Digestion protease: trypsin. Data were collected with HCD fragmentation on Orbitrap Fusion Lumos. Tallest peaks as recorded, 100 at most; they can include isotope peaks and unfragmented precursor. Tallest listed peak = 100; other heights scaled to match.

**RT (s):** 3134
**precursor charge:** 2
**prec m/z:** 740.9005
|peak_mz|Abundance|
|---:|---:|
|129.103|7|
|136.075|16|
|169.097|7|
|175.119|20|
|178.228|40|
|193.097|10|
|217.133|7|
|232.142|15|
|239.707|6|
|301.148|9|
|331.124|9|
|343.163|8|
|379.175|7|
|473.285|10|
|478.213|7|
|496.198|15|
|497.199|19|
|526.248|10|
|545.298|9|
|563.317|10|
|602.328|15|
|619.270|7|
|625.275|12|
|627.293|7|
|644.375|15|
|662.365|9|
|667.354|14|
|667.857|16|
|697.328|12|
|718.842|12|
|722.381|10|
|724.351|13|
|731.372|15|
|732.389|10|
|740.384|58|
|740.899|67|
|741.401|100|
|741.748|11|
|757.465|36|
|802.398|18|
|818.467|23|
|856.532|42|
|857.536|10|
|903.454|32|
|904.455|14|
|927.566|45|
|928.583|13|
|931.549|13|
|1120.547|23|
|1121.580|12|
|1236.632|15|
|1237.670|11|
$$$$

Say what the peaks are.
175.12 [y1], 232.14 [y2], 545.30 [y5], 644.38 [y6], 757.47 [y7], 856.53 [y8], 927.57 [y9], 667.35 [y13 2+], 625.28 [b6], 724.35 [b7], 217.13 [a2], 732.39 [precursor-NH3 2+], 740.90 [precursor 2+], 667.86 [y13 2+ 13C], 741.40 [precursor 2+ 13C], 857.54 [y8 13C]

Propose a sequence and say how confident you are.
* FPDGHAVIVLAEGR (confidence 0.99)

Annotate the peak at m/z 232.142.
Peak m/z 232.142 -> y2: the last 2 residues (GR), charge 1+.

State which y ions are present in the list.
y1, y2, y5, y6, y7, y8, y9 and y13.

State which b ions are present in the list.
b6 and b7.

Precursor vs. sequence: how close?
The expected m/z is 740.8990, making the error +2.0 ppm.